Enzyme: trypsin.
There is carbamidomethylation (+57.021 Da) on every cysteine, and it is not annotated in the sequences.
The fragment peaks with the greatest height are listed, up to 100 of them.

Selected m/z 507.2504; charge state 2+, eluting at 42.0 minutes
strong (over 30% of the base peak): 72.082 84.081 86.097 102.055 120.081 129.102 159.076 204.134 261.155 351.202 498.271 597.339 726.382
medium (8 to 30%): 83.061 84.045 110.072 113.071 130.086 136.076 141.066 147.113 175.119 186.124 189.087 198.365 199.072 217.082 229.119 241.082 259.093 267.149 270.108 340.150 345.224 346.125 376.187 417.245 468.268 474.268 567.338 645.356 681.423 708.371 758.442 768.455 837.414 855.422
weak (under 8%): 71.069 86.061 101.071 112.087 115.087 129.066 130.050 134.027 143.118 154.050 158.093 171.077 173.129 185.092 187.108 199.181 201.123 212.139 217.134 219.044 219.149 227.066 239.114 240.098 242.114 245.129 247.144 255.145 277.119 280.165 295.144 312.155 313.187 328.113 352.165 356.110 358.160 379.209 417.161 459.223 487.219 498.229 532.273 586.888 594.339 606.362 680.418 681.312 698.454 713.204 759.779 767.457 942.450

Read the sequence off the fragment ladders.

The neutral mass calculated from the precursor m/z 507.2504 and charge 2+ is 1012.486 Da.

Stepping through the y ions from the C-terminus, beginning from water plus a proton (19.018):
y1 147.113: +128.095 = K
y2 204.134: +57.021 = G
y3 351.202: +147.068 = F
y4 498.271: +147.069 = F
y5 597.339: +99.068 = V
y6 726.382: +129.043 = E
y7 855.422: +129.040 = E
y8 942.450: +87.028 = S
Intact peptide (MH+) less the final y ion: 71.04 = A

The b ladder begins at 1.007 (a proton) and is read from the N-terminus:
b2 159.076: +158.069 = a gap, perhaps A + S, or G + T
b4 417.161: +258.085 = a mass that would fit E + E

Matched peptide: ASEEVFFGK. Calculated mass: 1012.487 Da.

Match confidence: 0.99
What each peak is: 351.202 -> y(3) | 120.081 -> imm F | 498.271 -> y(4) | 204.134 -> y(2) | 726.382 -> y(6) | 597.339 -> y(5) | 102.055 -> imm E | 129.102 -> y(1)-H2O | 72.082 -> imm V | 84.081 -> imm K-NH3 | 159.076 -> b(2) | 147.113 -> y(1) | 84.045 -> imm E-H2O | 855.422 -> y(7) | 217.082 -> int SE | 189.087 -> int SE-CO | 708.371 -> y(6)-H2O | 270.108 -> b(3)-H2O | 259.093 -> int EE | 141.066 -> b(2)-H2O | 130.086 -> y(1)-NH3 | 186.124 -> y(2)-H2O | 837.414 -> y(7)-H2O | 199.072 -> int SE-H2O | 340.150 -> int EEV-H2O | 346.125 -> int SEE | 267.149 -> int FF-CO | 229.119 -> int EV | 241.082 -> int EE-H2O | 376.187 -> int EVF | 247.144 -> int VF | 295.144 -> int FF | 942.450 -> y(8) | 358.160 -> int EEV | 417.161 -> b(4) | 219.149 -> int VF-CO | 201.123 -> int EV-CO | 328.113 -> int SEE-H2O | 187.108 -> y(2)-NH3 | 352.165 -> int FFG